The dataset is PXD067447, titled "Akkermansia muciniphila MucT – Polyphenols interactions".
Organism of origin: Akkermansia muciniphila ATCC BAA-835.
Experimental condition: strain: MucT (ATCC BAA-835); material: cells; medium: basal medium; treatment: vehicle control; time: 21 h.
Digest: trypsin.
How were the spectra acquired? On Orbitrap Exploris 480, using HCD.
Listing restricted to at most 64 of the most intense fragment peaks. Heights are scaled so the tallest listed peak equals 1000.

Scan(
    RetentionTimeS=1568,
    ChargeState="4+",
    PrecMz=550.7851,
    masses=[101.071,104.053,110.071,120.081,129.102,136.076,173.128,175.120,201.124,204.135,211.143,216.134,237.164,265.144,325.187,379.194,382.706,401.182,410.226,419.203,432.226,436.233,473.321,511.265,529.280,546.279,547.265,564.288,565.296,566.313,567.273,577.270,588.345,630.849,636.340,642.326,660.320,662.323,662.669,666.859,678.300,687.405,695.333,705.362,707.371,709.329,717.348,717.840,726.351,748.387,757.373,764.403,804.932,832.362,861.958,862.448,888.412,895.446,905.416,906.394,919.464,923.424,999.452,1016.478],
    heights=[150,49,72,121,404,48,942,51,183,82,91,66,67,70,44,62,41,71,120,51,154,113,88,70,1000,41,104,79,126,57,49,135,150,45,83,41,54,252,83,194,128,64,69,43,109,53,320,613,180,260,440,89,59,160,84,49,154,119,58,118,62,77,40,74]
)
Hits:
  SKFDNLYGCRESLVDGIKR - 0.99
Modified residues: none
Formula: C95H154N28O30S
Calculated monoisotopic mass: 2199.1106 Da
Bonds covered: 10 of 18
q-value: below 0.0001
Protein's organism: Akkermansia muciniphila
Precursor neutral mass: 2199.111 Da
Order taken from the database: S1-K2, G8-L13, G16-K18
Peak assignments: 175.120 is y1 | 473.321 is y4 | 237.164 is y4^2+ | 588.345 is y5 | 687.405 is y6 | 666.859 is y12^2+ | 748.387 is y13^2+ | 804.932 is y14^2+ | 861.958 is y15^2+ | 919.464 is y16^2+ | 662.323 is y17^3+ | 216.134 is b2 | 705.362 is b6 | 757.373 is b13^2+ | 546.279 is p-H2O^4+ | 120.081 is Imm-F | 136.076 is Imm-Y
Another precursor seems to contribute: SLQGLHQMPMPPMGK, charge 3, m/z 551.28; its peaks: 201.124 is b2 | 204.135 is y2 | 432.226 is y4 | 529.280 is y5 | 660.320 is y6 | 764.403 is b7 | 888.412 is y8 | 895.446 is b8 | 1016.478 is y9